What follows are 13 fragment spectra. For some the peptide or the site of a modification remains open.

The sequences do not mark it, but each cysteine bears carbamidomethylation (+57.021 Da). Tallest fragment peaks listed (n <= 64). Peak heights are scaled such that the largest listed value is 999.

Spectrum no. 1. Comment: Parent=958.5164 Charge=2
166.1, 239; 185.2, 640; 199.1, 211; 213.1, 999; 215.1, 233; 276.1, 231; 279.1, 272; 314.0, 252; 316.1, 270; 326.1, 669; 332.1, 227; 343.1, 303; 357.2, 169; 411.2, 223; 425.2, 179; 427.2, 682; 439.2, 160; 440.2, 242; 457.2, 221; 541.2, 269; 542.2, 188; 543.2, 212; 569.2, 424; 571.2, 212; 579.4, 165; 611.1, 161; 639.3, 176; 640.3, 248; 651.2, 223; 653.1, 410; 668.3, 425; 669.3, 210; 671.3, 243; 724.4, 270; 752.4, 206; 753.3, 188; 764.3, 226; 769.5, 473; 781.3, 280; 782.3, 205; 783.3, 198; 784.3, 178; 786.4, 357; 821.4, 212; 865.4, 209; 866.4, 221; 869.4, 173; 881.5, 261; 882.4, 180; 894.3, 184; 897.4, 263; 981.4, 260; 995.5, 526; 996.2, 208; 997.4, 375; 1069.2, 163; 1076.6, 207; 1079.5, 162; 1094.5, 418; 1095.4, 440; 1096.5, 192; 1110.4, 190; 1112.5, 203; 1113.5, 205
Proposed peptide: LVITPDLNEVLDSEVIF, near certain, 99%
Intensity explained: 31%; Bond coverage: 10 of 16; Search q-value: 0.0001; Protein match: Na-Ca exchanger/integrin-beta4 (Tery_3408, Q10Z15); Neutral mass: 1915.018 Da
Peak assignments: 213.1: b(2) | 427.2: b(4) | 326.1: b(3) | 185.2: a(2) | 995.5: b(9) | 1094.5: b(10) | 279.1: y(2) | 724.4: a(7) | 166.1: y(1) | 866.4: b(8) | 1076.6: b(10)-H2O | 752.4: b(7) | 639.3: b(6)

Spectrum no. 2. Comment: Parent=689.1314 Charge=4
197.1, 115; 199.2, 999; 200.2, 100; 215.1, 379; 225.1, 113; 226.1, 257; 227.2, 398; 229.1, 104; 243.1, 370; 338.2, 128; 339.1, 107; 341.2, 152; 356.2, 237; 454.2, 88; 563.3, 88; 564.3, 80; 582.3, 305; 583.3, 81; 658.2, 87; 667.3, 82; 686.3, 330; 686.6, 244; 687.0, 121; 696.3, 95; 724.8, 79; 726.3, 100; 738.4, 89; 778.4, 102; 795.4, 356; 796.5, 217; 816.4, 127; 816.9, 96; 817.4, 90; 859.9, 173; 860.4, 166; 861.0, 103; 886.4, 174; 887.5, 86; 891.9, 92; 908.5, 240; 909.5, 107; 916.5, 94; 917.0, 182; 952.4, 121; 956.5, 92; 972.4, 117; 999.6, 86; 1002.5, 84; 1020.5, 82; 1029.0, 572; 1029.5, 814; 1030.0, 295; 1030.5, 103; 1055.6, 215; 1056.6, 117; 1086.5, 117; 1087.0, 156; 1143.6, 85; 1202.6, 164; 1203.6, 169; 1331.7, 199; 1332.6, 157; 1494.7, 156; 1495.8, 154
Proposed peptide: LIELLDPQISHYEFFLGRPPLQK, near certain, 99%
Intensity explained: 56%; Bond coverage: 15 of 22; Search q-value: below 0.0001; Protein match: Methyltransferase type 12 (Tery_2206, Q112Y9); Neutral mass: 2752.496 Da
Peak assignments: 199.2: a(2) | 1029.5: y(17)++ | 227.2: b(2) | 243.1: y(4)++ | 795.4: y(7) | 686.3: y(17)+++ | 582.3: y(5) or b(5) | 908.5: y(8) | 356.2: b(3) | 796.5: y(7) isotope | 1055.6: y(9) | 1331.7: y(11) | 917.0: y(15)++ | 859.9: y(14)++ | 1202.6: y(10) | 1332.6: y(11) isotope | 1494.7: y(12) | 1495.8: y(12) isotope | 338.2: b(3)-H2O | 816.4: y(13)++ | 1056.6: y(9) isotope | 1086.5: y(18)++ or b(18)++ | 909.5: y(8) isotope | 778.4: y(7)-NH3 | 738.4: y(6) | 999.6: b(17)-H2O++ | 1143.6: y(19)++

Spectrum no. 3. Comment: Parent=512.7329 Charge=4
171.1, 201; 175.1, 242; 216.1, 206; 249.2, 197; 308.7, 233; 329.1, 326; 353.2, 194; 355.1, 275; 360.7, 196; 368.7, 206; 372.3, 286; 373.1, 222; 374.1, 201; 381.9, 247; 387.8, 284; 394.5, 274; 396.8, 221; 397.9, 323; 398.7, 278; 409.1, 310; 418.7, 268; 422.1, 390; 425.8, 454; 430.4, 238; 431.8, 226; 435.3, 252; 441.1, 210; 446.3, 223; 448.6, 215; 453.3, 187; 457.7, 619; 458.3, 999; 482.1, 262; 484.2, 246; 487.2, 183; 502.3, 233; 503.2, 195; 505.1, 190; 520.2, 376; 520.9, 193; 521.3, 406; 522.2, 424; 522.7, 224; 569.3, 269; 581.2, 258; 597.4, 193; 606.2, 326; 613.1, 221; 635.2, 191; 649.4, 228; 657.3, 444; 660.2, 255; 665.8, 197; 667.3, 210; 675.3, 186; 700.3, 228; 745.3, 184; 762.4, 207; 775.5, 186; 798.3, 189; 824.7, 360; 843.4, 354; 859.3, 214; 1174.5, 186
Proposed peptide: KFNEENNEEAGEHFTPR, near certain, 99%
Intensity explained: 26%; Bond coverage: 7 of 16; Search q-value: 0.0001; Protein match: site-specific DNA-methyltransferase (adenine-specific) (Tery_4473, Q10WB4); Neutral mass: 2046.902 Da
Peak assignments: 457.7: y(8)++ | 657.3: y(5) | 522.2: y(9)++ | 422.1: y(7)++ | 520.2: y(4) | 843.4: y(7) | 329.1: y(5)++ | 355.1: y(3)-H2O | 381.9: b(6)++ | 175.1: y(1) | 502.3: y(4)-H2O or b(4)-NH3 | 859.3: b(7)-NH3 | 762.4: b(6) | 745.3: b(6)-NH3

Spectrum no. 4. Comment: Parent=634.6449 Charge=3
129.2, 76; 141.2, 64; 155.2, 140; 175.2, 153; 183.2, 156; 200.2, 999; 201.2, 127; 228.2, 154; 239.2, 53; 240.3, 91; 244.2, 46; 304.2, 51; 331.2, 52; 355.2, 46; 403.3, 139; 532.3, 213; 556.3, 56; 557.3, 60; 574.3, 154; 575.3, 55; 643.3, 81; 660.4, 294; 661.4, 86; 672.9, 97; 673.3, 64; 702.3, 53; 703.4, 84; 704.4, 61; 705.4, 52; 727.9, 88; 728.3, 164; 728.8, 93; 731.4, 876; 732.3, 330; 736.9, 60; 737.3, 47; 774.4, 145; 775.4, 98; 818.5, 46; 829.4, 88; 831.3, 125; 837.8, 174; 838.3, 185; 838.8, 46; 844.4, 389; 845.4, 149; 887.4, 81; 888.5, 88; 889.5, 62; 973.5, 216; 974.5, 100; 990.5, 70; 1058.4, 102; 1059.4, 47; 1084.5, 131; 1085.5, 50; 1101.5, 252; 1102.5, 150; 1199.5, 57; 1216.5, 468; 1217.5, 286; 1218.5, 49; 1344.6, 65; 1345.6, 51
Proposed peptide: NISDQKDQEIAQEVER, near certain, 99%
Intensity explained: 66%; Bond coverage: 13 of 15; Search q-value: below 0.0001; Protein match: Aminotransferase, class V (Tery_0201, Q119Y4); Neutral mass: 1900.913 Da
Peak assignments: 200.2: a(2) | 731.4: y(6) | 1216.5: y(10) | 844.4: y(7) | 732.3: y(6) isotope | 660.4: y(5) | 1217.5: y(10) isotope | 1101.5: y(9) | 973.5: y(8) | 532.3: y(4) | 838.3: y(14)++ | 228.2: b(2) | 175.2: y(1) | 1102.5: y(9) isotope | 845.4: y(7) isotope | 403.3: y(3) | 1058.4: b(9) | 974.5: y(8) isotope | 672.9: y(11)++ | 727.9: y(12)-H2O++ | 661.4: y(5) isotope | 643.3: y(5)-NH3 | 1344.6: y(11) | 736.9: y(12)++ | 304.2: y(2) | 1345.6: y(11) isotope | 1059.4: b(9) isotope

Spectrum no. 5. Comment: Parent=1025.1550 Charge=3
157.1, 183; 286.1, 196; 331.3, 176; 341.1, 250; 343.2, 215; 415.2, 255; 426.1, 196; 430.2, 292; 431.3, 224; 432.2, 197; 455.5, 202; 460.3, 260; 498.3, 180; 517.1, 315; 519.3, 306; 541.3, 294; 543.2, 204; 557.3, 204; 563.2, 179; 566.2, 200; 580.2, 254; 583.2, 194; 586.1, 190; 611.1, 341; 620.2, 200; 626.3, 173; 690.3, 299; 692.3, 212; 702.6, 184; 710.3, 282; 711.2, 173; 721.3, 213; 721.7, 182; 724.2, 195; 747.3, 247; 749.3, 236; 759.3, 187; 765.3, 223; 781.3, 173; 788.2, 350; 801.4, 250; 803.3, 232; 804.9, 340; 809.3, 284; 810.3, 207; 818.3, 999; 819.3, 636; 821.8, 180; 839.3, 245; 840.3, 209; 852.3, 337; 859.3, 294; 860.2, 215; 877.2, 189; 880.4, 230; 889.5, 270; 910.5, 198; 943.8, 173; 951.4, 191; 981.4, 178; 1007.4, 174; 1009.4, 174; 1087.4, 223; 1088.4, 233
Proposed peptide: KMTVTEQPGSCDSLAAEVGGYFDAVVAAIS, toss-up, 60%
Neutral mass: 3072.443 Da
Peak assignments: 818.3: b(7) | 819.3: b(7) isotope | 690.3: b(6) | 460.3: y(5) or b(4) | 801.4: b(7)-NH3 | 803.3: b(15)++ | 343.2: y(4)-H2O or b(3)-H2O | 543.2: b(5)-H2O | 981.4: b(19)++

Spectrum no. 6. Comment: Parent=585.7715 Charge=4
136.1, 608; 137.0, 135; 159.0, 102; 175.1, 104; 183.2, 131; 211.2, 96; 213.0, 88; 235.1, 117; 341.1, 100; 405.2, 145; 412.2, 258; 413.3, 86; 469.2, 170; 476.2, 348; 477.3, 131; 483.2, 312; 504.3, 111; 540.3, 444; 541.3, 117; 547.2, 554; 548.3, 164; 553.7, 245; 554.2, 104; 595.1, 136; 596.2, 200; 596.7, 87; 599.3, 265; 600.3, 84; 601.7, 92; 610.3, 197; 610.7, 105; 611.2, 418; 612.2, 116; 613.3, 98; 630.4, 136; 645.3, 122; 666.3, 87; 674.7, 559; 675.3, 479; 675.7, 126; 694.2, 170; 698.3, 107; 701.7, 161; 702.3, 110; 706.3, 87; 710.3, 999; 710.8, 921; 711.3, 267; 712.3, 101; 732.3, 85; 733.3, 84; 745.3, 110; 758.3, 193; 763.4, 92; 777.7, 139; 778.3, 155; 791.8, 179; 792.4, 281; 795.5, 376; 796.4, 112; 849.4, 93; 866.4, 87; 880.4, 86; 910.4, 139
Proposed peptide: NGWTHQRPEIEAYFAAM(ox)M(ox)R, near certain, 99%
Intensity explained: 39%; Bond coverage: 11 of 18; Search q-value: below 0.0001; Protein match: Transketolase, central region (Tery_4645, Q10VV8); Neutral mass: 2339.057 Da
Peak assignments: 710.3: b(12)++ | 136.1: immonium Y | 674.7: b(11)++ | 540.3: y(4) | 611.2: y(5) | 792.4: b(13)++ | 553.7: b(9)++ | 596.2: b(5) | 610.3: b(10)++ | 758.3: y(6) | 469.2: y(3) | 541.3: y(4) isotope | 235.1: y(3)++ | 612.2: y(5) isotope | 175.1: y(1) | 159.0: immonium W | 341.1: b(3)-NH3 | 706.3: b(6)-H2O | 880.4: b(7)

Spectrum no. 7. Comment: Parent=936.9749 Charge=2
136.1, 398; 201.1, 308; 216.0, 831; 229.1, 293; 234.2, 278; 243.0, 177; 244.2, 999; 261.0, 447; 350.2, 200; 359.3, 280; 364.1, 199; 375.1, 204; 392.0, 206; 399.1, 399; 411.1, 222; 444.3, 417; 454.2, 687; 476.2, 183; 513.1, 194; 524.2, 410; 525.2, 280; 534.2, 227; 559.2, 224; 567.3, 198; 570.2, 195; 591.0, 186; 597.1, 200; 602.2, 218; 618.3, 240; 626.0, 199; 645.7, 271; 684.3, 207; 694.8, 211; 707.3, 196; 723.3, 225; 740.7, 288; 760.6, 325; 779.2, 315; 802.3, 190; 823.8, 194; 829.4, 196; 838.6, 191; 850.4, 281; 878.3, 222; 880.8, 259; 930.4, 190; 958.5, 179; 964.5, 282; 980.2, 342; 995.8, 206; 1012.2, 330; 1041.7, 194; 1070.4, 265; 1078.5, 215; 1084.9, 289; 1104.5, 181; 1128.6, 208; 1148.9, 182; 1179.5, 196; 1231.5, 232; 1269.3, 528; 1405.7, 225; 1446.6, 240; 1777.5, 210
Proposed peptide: TNFLEYFEDFLPLPK, near certain, 99%
Intensity explained: 22%; Bond coverage: 7 of 14; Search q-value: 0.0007; Protein match: Glycosyl transferase, group 1 (Tery_3180, Q10ZL9); Neutral mass: 1871.935 Da
Peak assignments: 244.2: y(2) | 216.0: b(2) | 454.2: y(4) | 136.1: immonium Y | 626.0: y(10)-H2O++ | 567.3: y(5) | 829.4: y(7) | 476.2: b(4) | 958.5: y(8)

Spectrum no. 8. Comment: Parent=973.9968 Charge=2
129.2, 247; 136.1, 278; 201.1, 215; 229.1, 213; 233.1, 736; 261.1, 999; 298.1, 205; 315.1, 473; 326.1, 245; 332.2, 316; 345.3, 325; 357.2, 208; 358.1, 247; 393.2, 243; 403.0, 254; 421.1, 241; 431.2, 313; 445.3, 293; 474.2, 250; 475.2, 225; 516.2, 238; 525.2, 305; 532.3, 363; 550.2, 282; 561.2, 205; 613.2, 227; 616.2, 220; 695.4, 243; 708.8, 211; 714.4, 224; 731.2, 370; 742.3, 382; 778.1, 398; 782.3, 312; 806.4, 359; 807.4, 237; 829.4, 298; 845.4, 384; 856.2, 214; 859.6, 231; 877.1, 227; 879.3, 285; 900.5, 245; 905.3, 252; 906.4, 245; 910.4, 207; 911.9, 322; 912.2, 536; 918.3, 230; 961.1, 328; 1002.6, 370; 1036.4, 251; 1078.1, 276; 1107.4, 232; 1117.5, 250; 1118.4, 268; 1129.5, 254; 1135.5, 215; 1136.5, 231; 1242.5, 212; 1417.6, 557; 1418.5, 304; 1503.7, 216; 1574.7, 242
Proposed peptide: FIIGVGDKDGYSYSLNAK, near certain, 99%
Intensity explained: 33%; Bond coverage: 10 of 17; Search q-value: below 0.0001; Protein match: Phage Tail Collar (Tery_1091, Q116W7); Neutral mass: 1945.979 Da
Peak assignments: 261.1: b(2) | 233.1: a(2) | 1417.6: y(13) | 1002.6: y(9) or b(10) | 532.3: y(5) | 332.2: y(3) | 431.2: b(4) | 782.3: y(7) | 1418.5: y(13) isotope | 445.3: y(4) | 550.2: y(10)-H2O++ | 136.1: immonium Y | 1117.5: y(10) | 900.5: y(17)++ | 695.4: y(6) | 201.1: y(2)-NH3 | 357.2: b(3)-NH3

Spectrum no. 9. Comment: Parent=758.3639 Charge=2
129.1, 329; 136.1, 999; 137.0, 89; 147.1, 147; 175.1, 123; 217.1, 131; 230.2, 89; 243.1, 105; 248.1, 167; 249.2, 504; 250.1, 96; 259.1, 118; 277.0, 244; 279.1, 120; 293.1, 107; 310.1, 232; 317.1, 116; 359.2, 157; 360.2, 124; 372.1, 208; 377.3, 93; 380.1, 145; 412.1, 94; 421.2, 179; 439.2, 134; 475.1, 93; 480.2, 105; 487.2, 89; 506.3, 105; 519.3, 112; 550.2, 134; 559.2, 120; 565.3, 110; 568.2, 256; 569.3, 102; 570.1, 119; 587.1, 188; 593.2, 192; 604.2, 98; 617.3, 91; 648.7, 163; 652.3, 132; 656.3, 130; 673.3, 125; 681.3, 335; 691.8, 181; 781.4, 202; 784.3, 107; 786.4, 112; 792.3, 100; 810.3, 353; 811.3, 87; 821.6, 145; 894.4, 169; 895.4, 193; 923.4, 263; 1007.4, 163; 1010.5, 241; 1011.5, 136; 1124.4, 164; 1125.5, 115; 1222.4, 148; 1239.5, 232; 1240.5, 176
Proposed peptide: LYDNSLELEEYK, near certain, 99%
Intensity explained: 53%; Bond coverage: 10 of 11; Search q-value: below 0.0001; Protein match: Sulfatase-modifying factor enzyme-like domain-containing protein (Tery_2415, Q112E2); Neutral mass: 1514.713 Da
Peak assignments: 136.1: immonium Y | 249.2: a(2) | 810.3: y(6) | 681.3: y(5) | 129.1: y(1)-H2O | 923.4: y(7) | 568.2: y(4) | 277.0: b(2) | 1010.5: y(8) | 310.1: y(2) | 1239.5: y(10) | 593.2: b(5) | 1240.5: y(10) isotope | 1124.4: y(9) | 147.1: y(1) | 1011.5: y(8) isotope | 550.2: y(4)-H2O | 439.2: y(3) | 259.1: b(2)-H2O | 1125.5: y(9) isotope | 565.3: a(5) | 293.1: y(2)-NH3 | 569.3: y(4) isotope | 792.3: y(6)-H2O | 811.3: y(6) isotope

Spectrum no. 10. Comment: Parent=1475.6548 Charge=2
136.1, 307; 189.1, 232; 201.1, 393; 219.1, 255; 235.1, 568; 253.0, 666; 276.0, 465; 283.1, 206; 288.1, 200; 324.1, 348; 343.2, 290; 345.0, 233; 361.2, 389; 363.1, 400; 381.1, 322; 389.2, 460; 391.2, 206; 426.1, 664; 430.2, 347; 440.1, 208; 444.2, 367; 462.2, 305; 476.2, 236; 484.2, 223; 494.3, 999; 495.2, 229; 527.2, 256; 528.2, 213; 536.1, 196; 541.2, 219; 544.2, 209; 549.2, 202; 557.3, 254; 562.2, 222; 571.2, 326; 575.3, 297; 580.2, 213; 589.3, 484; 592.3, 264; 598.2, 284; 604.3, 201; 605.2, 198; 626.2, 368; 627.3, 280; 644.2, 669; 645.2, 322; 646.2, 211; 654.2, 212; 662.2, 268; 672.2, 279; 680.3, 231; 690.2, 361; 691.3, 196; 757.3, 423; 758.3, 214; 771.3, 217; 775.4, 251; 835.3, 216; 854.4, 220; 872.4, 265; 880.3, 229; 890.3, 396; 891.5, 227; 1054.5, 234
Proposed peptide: TVTCSLLDYEAGSEAATYFDYVIGAM(ox)S, very likely, 90%
Intensity explained: 37%; Bond coverage: 9 of 26; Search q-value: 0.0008; Protein match: Phycobilisome protein (Tery_3650, Q10YG0); Neutral mass: 2949.295 Da
Peak assignments: 494.3: y(5) | 644.2: b(6)-H2O | 253.0: y(2) | 757.3: b(7)-H2O | 201.1: b(2) | 444.2: b(4)-H2O | 324.1: y(3) | 381.1: y(4) | 645.2: b(6)-H2O isotope | 136.1: immonium Y | 462.2: b(4) | 575.3: y(6)-H2O | 662.2: b(6) | 872.4: b(8)-H2O | 775.4: b(7) | 476.2: y(5)-H2O | 495.2: y(5) isotope | 854.4: y(8)-NH3 | 758.3: b(7)-H2O isotope | 549.2: b(5)

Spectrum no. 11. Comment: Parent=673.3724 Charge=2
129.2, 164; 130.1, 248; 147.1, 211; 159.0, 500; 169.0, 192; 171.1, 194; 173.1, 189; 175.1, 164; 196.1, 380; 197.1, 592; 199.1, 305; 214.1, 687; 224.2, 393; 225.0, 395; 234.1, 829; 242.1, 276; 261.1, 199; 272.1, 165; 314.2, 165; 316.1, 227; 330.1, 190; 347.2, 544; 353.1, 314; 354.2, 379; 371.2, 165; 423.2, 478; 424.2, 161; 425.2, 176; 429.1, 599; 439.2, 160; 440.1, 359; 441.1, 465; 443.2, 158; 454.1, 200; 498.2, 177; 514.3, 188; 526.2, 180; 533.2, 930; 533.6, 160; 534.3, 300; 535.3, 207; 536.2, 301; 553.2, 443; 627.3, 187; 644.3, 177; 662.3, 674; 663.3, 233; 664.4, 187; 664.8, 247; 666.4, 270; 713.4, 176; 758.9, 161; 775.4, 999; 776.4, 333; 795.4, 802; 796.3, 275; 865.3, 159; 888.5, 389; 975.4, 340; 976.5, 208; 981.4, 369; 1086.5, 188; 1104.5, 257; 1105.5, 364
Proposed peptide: QLESLIEWLSK, near certain, 99%
Intensity explained: 59%; Bond coverage: 9 of 10; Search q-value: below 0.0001; Protein match: Transcription-repair-coupling factor (mfd, Q114Y2); Neutral mass: 1344.730 Da
Peak assignments: 775.4: y(6) | 533.2: y(4) | 234.1: y(2) | 795.4: b(7)-H2O | 214.1: a(2) | 662.3: y(5) | 347.2: y(3) | 159.0: immonium W | 441.1: b(4)-NH3 | 553.2: b(5)-H2O or y(9)++ | 225.0: b(2)-NH3 | 224.2: b(2)-H2O | 888.5: y(7) | 354.2: b(3)-NH3 | 981.4: b(8)-H2O | 440.1: b(4)-H2O | 975.4: y(8) | 776.4: y(6) isotope | 353.1: b(3)-H2O | 242.1: b(2) | 666.4: b(6)-H2O | 1104.5: y(9) | 663.3: y(5) isotope | 147.1: y(1) | 976.5: y(8) isotope | 330.1: y(3)-NH3 | 1086.5: y(9)-H2O | 644.3: y(5)-H2O | 371.2: b(3)

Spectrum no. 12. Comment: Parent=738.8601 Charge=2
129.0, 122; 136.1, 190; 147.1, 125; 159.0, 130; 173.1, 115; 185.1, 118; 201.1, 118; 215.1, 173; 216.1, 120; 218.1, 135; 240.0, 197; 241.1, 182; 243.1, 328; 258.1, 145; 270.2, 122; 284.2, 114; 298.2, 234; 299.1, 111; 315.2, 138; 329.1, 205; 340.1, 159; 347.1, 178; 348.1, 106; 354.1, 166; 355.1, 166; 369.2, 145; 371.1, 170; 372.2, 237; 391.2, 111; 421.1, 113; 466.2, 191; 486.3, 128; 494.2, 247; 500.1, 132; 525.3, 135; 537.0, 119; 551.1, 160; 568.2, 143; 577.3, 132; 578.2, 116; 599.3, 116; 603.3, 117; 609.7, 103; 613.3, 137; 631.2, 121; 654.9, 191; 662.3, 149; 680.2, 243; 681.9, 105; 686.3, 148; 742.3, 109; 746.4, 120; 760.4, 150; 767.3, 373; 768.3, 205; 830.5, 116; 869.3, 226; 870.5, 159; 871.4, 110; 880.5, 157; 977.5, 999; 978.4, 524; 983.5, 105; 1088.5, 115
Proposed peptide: GGQEQPLSWFEAK, near certain, 99%
Intensity explained: 48%; Bond coverage: 11 of 12; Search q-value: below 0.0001; Protein match: Phenylalanine--tRNA ligase beta subunit (pheT, Q113M0); Neutral mass: 1475.706 Da
Peak assignments: 977.5: y(8) | 978.4: y(8) isotope | 767.3: y(6) | 243.1: b(3) | 494.2: y(4) | 680.2: y(5) | 372.2: b(4) | 329.1: y(3)-H2O | 768.3: y(6) isotope | 347.1: y(3) | 215.1: a(3) | 354.1: b(4)-H2O | 880.5: y(7) | 662.3: y(5)-H2O | 218.1: y(2) | 500.1: b(5) | 159.0: immonium W | 147.1: y(1) | 129.0: y(1)-H2O | 201.1: y(2)-NH3 | 1088.5: y(9)-NH3 | 983.5: b(9) | 681.9: y(11)++

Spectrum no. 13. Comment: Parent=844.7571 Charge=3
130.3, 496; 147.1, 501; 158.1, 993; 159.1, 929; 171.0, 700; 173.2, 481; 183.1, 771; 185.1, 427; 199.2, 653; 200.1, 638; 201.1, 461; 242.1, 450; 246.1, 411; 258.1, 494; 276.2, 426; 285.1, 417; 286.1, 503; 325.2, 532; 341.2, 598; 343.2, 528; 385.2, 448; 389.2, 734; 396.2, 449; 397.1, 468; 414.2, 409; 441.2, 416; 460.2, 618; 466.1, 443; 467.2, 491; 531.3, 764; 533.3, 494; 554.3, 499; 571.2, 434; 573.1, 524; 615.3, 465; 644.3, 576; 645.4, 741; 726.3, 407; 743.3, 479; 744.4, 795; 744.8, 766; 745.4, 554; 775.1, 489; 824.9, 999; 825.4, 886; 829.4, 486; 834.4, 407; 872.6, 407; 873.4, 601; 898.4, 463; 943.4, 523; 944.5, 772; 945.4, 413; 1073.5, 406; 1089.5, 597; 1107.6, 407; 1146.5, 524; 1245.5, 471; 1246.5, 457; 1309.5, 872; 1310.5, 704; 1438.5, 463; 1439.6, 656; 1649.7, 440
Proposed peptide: TSSWQNGPTISETNSAQVLAALEK, very likely, 90%
Intensity explained: 10%; Bond coverage: 5 of 23; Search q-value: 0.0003; Protein match: Carboxysome assembly protein CcmM (Tery_3849, Q10XY3); Neutral mass: 2531.249 Da
Peak assignments: 531.3: y(5) | 389.2: y(3) | 460.2: y(4) | 644.3: y(6) | 147.1: y(1) | 276.2: y(2) or b(3)

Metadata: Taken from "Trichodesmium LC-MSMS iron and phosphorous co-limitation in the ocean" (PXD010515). Taxon: Trichodesmium erythraeum IMS101. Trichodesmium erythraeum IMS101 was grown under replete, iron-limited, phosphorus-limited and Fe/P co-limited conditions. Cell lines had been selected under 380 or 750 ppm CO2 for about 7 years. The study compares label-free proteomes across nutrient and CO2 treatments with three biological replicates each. The digest was prepared with trypsin. Instrument of acquisition: Orbitrap Fusion. Fragments were measured at unit resolution, so match them within 0.5 m/z.